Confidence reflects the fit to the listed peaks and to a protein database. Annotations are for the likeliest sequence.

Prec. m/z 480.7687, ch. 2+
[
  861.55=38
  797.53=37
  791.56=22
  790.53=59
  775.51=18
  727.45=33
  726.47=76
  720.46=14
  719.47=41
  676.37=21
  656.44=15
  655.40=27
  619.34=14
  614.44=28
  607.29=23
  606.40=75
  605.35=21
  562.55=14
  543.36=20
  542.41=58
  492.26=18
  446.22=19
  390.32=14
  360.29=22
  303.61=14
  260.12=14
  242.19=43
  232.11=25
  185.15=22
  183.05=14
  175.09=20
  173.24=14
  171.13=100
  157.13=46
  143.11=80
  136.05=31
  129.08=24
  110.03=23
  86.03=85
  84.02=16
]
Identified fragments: 175.09 = y1, 232.11 = y2, 492.26 = y4, 606.40 = y5, 719.47 = y6, 360.29 = y6^2, 790.53 = y7, 861.55 = y8, 171.13 = b2, 242.19 = b3, 157.13 = y1-H2O, 143.11 = a2, 86.03 = immonium L/I, 607.29 = y5+i, 720.46 = y6+i, 791.56 = y7+i
Hits:
1) VAALNM[Oxidation]LGR | 0.99
Modified residues: oxidation on M6 | Source protein: Pyridine nucleotide-disulfide oxidoreductase domain-containing protein (TGRH88_023030, A0A7J6KHS7) | Protein's organism: Toxoplasma gondii | Measured neutral mass: 959.523 Da

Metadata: Derived from Toxoplasma gondii. Digestion: trypsin. Which instrument? Orbitrap Eclipse. Low-resolution MS/MS; allow 0.5 m/z on fragment masses.